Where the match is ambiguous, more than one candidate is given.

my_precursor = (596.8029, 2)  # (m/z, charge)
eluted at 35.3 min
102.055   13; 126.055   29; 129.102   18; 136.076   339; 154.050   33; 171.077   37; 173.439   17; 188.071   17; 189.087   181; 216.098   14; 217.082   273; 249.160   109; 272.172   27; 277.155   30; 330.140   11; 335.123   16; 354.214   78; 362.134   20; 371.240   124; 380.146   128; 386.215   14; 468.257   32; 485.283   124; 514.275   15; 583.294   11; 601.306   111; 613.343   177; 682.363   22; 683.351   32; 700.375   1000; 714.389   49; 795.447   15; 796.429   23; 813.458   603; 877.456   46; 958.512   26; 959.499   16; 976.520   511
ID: SEYLSQNPRV
Confidence: 0.99
Other candidates: none in contention
PTMs: none
Elemental formula: C51H81N15O18
Error: +2.4 ppm
Intensity explained: 90%
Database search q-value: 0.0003
Stretches of unproven order: S1-E2, P8-V10
Identified fragments:
Imm-E 102.055
Imm-Y 136.076
a2+ 189.087
int(SQ) 216.098
b2+ 217.082
int(YL-CO) 249.160
int(YL) 277.155
int(SQN) 330.140
y3-NH3+ 354.214
b3-H2O+ 362.134
y3+ 371.240
b3+ 380.146
y4-NH3+ 468.257
y4+ 485.283
y5+ 613.343
y6-H2O+ 682.363
y6-NH3+ 683.351
y6+ 700.375
y7-H2O+ 795.447
y7-NH3+ 796.429
y7+ 813.458
y8-H2O+ 958.512
y8-NH3+ 959.499
y8+ 976.520

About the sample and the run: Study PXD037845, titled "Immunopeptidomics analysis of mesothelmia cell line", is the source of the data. The sample material stems from Homo sapiens. Protease: none. Mass spectrometer used: Orbitrap Fusion.